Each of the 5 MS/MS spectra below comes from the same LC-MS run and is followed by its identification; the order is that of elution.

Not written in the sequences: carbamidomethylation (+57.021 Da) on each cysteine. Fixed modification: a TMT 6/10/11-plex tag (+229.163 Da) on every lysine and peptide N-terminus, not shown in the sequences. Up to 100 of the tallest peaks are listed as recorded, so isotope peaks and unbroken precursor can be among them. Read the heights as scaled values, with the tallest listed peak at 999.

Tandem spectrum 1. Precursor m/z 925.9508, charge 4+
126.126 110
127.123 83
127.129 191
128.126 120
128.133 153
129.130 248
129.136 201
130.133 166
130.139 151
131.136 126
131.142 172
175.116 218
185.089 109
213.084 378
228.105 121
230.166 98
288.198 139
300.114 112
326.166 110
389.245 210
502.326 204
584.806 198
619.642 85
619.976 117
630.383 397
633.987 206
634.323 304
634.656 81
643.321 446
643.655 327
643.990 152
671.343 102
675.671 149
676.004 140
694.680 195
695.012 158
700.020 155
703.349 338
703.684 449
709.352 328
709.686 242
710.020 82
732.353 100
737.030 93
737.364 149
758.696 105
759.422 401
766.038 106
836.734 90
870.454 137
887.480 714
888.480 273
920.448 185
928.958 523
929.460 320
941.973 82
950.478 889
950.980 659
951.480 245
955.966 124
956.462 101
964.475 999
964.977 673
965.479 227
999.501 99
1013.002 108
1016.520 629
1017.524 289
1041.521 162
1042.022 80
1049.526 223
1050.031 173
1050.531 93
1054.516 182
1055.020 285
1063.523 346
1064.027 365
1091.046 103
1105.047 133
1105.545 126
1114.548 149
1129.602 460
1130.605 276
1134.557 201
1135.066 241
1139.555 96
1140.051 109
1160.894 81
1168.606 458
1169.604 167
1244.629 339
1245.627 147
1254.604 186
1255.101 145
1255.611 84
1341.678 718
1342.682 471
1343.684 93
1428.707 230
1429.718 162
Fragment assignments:
  126.126 tag reporter
  127.123 tag reporter
  127.129 tag reporter
  128.126 tag reporter
  128.133 tag reporter
  129.130 tag reporter
  129.136 tag reporter
  130.133 tag reporter
  130.139 tag reporter
  131.136 tag reporter
  131.142 tag reporter
  175.116 y1
  185.089 internal SP
  213.084 internal PD
  230.166 cleaved tag
  288.198 y2
  300.114 internal SPD
  326.166 internal PDL
  389.245 y3
  502.326 y4
  584.806 b6(2+)
  619.642 b13(3+)
  619.976 b13(3+) M+1
  630.383 y5
  643.321 b14(3+)
  643.655 b14(3+) M+1
  643.990 b14(3+) M+2
  671.343 y11(2+)
  675.671 b15(3+)
  676.004 b15(3+) M+1
  709.352 b16(3+)
  709.686 b16(3+) M+1
  710.020 b16(3+) M+2
  759.422 y6
  870.454 y7-17
  887.480 y7
  888.480 y7 M+1
  920.448 b13-17(2+)
  928.958 b13(2+)
  929.460 b13(2+) M+1
  955.966 b14-17(2+)
  956.462 b14-17(2+) M+1
  964.475 b14(2+)
  964.977 b14(2+) M+1
  965.479 b14(2+) M+2
  999.501 y8-17
  1013.002 b15(2+)
  1016.520 y8
  1017.524 y8 M+1
  1054.516 b16-18(2+)
  1055.020 b16-17(2+)
  1063.523 b16(2+)
  1064.027 b16(2+) M+1
  1129.602 y9
  1130.605 y9 M+1
  1168.606 b6
  1169.604 b6 M+1
  1244.629 y10
  1245.627 y10 M+1
  1341.678 y11
  1342.682 y11 M+1
  1343.684 y11 M+2
  1428.707 y12
  1429.718 y12 M+1
Candidate peptides: {"SKYSEDSRETTGGAPTM[+15.9949]SPDLEQEQLTIR": "99%"}
Mods: oxidation on M17
Explained intensity: 71%
Taxon: Mus musculus
Order not fixed by the main ion series: S1-D6, S7-G13

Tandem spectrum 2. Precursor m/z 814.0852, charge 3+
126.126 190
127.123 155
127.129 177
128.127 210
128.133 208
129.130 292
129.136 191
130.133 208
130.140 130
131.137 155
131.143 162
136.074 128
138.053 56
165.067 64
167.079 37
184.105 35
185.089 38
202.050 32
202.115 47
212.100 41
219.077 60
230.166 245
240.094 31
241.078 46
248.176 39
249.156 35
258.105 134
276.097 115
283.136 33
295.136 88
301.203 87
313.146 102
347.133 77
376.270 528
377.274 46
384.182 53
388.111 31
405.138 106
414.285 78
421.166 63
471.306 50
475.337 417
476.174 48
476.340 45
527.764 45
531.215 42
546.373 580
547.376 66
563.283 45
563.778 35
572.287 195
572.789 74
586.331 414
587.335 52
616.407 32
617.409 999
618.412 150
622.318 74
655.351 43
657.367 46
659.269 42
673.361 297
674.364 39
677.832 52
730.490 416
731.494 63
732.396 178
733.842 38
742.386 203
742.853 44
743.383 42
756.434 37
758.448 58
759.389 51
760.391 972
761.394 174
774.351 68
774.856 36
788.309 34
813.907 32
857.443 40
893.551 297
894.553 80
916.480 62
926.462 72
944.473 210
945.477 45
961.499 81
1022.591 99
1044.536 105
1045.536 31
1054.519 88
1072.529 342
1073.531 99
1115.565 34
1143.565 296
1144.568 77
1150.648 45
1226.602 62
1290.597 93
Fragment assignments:
  126.126 tag reporter
  127.123 tag reporter
  127.129 tag reporter
  128.127 tag reporter
  128.133 tag reporter
  129.130 tag reporter
  129.136 tag reporter
  130.133 tag reporter
  130.140 tag reporter
  131.137 tag reporter
  131.143 tag reporter
  136.074 immonium Y
  167.079 internal SP-18
  185.089 internal SP
  219.077 internal AM[+15.9949]
  230.166 cleaved tag
  240.094 internal QE-18
  258.105 internal QE
  276.097 internal M[+15.9949]Q
  295.136 internal PSQ-18
  301.203 b1
  313.146 internal PSQ
  347.133 internal QAM[+15.9949]
  376.270 y1
  377.274 y1 M+1
  384.182 internal PSQA
  405.138 internal M[+15.9949]QE
  414.285 b2
  421.166 internal QEY
  471.306 b3
  475.337 y2
  476.174 internal AM[+15.9949]QE
  476.340 y2 M+1
  531.215 internal PSQAM[+15.9949]
  546.373 y3
  547.376 y3 M+1
  586.331 b4
  587.335 b4 M+1
  617.409 y4
  618.412 y4 M+1
  655.351 b5-18
  659.269 internal PSQAM[+15.9949]Q
  673.361 b5
  674.364 b5 M+1
  730.490 y5
  731.494 y5 M+1
  732.396 a6
  742.386 b6-18
  760.391 b6
  761.394 b6 M+1
  857.443 b7
  893.551 y6
  894.553 y6 M+1
  916.480 a8
  926.462 b8-18
  944.473 b8
  945.477 b8 M+1
  1022.591 y7
  1044.536 a9
  1045.536 a9 M+1
  1054.519 b9-18
  1072.529 b9
  1073.531 b9 M+1
  1115.565 a10
  1143.565 b10
  1144.568 b10 M+1
  1150.648 y8
  1226.602 b11-64
  1290.597 b11
Candidate peptides: {"ALGDSSPSQAM[+15.9949]QEYIAAVK": "99%"}
Mods: oxidation on M11
Explained intensity: 88%
Taxon: Mus musculus
Order not fixed by the main ion series: none

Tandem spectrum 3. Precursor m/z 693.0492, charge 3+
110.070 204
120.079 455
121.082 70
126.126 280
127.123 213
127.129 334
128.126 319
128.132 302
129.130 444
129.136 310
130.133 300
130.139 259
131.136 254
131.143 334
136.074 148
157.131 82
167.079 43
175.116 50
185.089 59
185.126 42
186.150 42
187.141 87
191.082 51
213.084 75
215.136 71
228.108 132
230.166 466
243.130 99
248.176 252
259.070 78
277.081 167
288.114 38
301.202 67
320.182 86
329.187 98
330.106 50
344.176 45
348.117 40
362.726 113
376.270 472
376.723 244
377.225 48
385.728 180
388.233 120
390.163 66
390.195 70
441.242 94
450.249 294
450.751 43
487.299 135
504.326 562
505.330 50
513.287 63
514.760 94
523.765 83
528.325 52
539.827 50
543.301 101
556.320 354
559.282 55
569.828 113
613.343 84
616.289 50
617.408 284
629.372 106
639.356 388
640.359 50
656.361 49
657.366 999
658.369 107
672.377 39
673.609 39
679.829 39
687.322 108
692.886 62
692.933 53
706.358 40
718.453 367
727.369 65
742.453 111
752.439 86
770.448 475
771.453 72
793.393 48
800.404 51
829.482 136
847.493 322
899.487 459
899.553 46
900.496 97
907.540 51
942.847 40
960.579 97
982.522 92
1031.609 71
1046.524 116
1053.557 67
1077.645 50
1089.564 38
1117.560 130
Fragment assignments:
  126.126 tag reporter
  127.123 tag reporter
  127.129 tag reporter
  128.126 tag reporter
  128.132 tag reporter
  129.130 tag reporter
  129.136 tag reporter
  130.133 tag reporter
  130.139 tag reporter
  131.136 tag reporter
  131.143 tag reporter
  157.131 internal AI-28
  167.079 internal SP-18
  185.089 internal SP
  185.126 internal AI
  187.141 internal TI-28
  215.136 internal TI
  230.166 cleaved tag
  243.130 internal IE
  259.070 internal EM[+15.9949]-18
  277.081 internal EM[+15.9949]
  301.202 b1
  330.106 internal EM[+15.9949]A-18
  344.176 internal TIE
  348.117 internal EM[+15.9949]A
  376.270 y1
  388.233 b2
  390.163 internal IEM[+15.9949]
  487.299 y2-17
  504.326 y2
  505.330 y2 M+1
  528.325 a4
  556.320 b4
  617.408 y3
  629.372 a5
  639.356 b5-18
  640.359 b5-18 M+1
  657.366 b5
  658.369 b5 M+1
  718.453 y4
  742.453 a6
  752.439 b6-18
  770.448 b6
  771.453 b6 M+1
  829.482 y5-18
  847.493 y5
  899.487 b7
  900.496 b7 M+1
  960.579 y6
  982.522 b8-64
  1031.609 y7
  1046.524 b8
  1053.557 b9-64
  1089.564 a9
  1117.560 b9
Candidate peptides: {"ASPATIEM[+15.9949]AIETLQK": "99%"}
Mods: oxidation on M8
Explained intensity: 72%
Taxon: Mus musculus
Order not fixed by the main ion series: P3-A4

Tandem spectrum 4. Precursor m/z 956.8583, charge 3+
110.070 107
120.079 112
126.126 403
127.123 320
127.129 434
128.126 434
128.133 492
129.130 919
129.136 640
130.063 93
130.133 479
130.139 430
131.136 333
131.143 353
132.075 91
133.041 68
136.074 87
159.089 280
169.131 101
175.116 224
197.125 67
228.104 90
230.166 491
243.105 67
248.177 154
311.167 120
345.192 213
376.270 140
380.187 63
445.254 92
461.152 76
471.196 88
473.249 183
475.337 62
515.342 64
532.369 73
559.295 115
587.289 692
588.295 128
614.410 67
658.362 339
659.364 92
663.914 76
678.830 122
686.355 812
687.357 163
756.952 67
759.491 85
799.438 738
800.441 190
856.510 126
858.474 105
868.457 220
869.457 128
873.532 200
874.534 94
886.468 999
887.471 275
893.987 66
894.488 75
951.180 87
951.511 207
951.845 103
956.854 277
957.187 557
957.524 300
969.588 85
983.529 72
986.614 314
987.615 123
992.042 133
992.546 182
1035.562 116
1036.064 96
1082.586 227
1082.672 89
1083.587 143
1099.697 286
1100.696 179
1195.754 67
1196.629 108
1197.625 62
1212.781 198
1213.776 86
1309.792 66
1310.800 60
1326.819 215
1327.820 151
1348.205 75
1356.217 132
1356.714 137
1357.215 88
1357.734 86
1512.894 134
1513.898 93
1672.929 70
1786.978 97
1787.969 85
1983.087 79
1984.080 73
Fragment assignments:
  126.126 tag reporter
  127.123 tag reporter
  127.129 tag reporter
  128.126 tag reporter
  128.133 tag reporter
  129.130 tag reporter
  129.136 tag reporter
  130.133 tag reporter
  130.139 tag reporter
  131.136 tag reporter
  131.143 tag reporter
  133.041 immonium C(cam)
  159.089 immonium W
  169.131 internal PV-28
  175.116 y1
  197.125 internal PV
  230.166 cleaved tag
  243.105 internal QN
  311.167 internal PVN
  345.192 b1
  445.254 a2
  461.152 internal NCW
  471.196 internal PVNC
  473.249 b2
  515.342 y2-17
  532.369 y2
  559.295 a3
  587.289 b3
  588.295 b3 M+1
  614.410 y3-17
  658.362 a4
  659.364 a4 M+1
  663.914 y9(2+)
  686.355 b4
  687.357 b4 M+1
  756.952 y10(2+)
  759.491 y4
  799.438 b5
  800.441 b5 M+1
  856.510 y5-17
  858.474 a6
  868.457 b6-18
  869.457 b6-18 M+1
  873.532 y5
  874.534 y5 M+1
  886.468 b6
  887.471 b6 M+1
  893.987 y12(2+)
  894.488 y12(2+) M+1
  951.180 p-17(3+)
  951.511 p-17(3+) M+1
  951.845 p-17(3+) M+2
  956.854 p(3+)
  957.187 p(3+) M+1
  957.524 p(3+) M+2
  969.588 y6-17
  983.529 b7
  986.614 y6
  987.615 y6 M+1
  992.042 y14(2+)
  992.546 y14(2+) M+1
  1035.562 y15(2+)
  1036.064 y15(2+) M+1
  1082.586 b8
  1082.672 y7-17
  1083.587 b8 M+1
  1099.697 y7
  1100.696 y7 M+1
  1195.754 y8-17
  1196.629 b9
  1197.625 b9 M+1
  1212.781 y8
  1213.776 y8 M+1
  1309.792 y9-17
  1310.800 y9-17 M+1
  1326.819 y9
  1327.820 y9 M+1
  1512.894 y10
  1513.898 y10 M+1
  1672.929 y11
  1786.978 y12
  1787.969 y12 M+1
  1983.087 y14
  1984.080 y14 M+1
Candidate peptides: {"DQNVLSPVNCWNLLLNQVKR": "99%"}
Mods: only the fixed ones
Explained intensity: 92%
Taxon: Mus musculus
Order not fixed by the main ion series: Q17-V18

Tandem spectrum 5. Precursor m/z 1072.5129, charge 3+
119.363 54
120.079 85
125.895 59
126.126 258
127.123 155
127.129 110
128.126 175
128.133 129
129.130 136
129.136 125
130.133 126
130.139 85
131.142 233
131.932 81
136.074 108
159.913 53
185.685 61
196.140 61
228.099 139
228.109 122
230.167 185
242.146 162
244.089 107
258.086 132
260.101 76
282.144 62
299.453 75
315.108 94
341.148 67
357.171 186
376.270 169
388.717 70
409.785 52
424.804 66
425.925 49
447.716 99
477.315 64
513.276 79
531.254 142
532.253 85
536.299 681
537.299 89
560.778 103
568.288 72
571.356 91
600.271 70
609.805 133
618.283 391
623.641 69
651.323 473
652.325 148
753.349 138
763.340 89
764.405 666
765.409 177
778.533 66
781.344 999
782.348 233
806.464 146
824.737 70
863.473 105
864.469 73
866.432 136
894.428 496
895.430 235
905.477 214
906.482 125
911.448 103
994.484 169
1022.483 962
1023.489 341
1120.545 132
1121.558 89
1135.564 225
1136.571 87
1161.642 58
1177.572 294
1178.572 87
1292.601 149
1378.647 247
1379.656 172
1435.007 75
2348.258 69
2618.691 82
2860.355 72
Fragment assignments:
  120.079 immonium F
  126.126 tag reporter
  127.123 tag reporter
  127.129 tag reporter
  128.126 tag reporter
  128.133 tag reporter
  129.130 tag reporter
  129.136 tag reporter
  130.133 tag reporter
  130.139 tag reporter
  131.142 tag reporter
  136.074 immonium Y
  230.167 cleaved tag
  242.146 internal LQ
  244.089 internal QD
  258.086 internal PC
  260.101 internal CV
  315.108 internal GPC
  357.171 internal LQD
  376.270 y1
  531.254 b3
  532.253 b3 M+1
  536.299 y2
  537.299 y2 M+1
  560.778 y7(2+)
  600.271 b4-18
  618.283 b4
  651.323 y3
  652.325 y3 M+1
  753.349 a5
  763.340 b5-18
  764.405 y4
  765.409 y4 M+1
  781.344 b5
  782.348 b5 M+1
  863.473 y5
  864.469 y5 M+1
  866.432 a6
  894.428 b6
  895.430 b6 M+1
  994.484 a7
  1022.483 b7
  1023.489 b7 M+1
  1120.545 y7
  1121.558 y7 M+1
  1135.564 b8
  1136.571 b8 M+1
  1177.572 y8
  1178.572 y8 M+1
  1292.601 y9
  1378.647 b10
  1379.656 b10 M+1
Candidate peptides: {"DGESYLQLQDLLDGFDGPCVLDCK": "99%"}
Mods: only the fixed ones
Explained intensity: 80%
Taxon: Mus musculus
Order not fixed by the main ion series: D1-E3, Q9-D10, L11-F15, P18-C19

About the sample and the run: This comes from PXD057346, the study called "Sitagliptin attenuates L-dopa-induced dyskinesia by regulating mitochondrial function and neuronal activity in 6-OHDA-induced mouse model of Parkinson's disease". Sample: Mus musculus. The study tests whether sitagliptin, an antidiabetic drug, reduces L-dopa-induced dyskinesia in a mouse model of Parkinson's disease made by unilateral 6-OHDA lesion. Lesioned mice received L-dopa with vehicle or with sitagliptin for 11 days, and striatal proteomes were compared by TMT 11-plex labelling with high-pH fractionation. Striatal proteins digested on S-Trap with trypsin/LysC, TMT 11-plex labelled, pooled, high-pH reversed-phase fractionated into 24 fractions; nanoLC on C18 with Orbitrap Exploris 240 plus FAIMS Pro (CV -45/-60), HCD MS/MS. Proteolysis was carried out with trypsin. MS/MS on Orbitrap Exploris 240, fragmentation by HCD.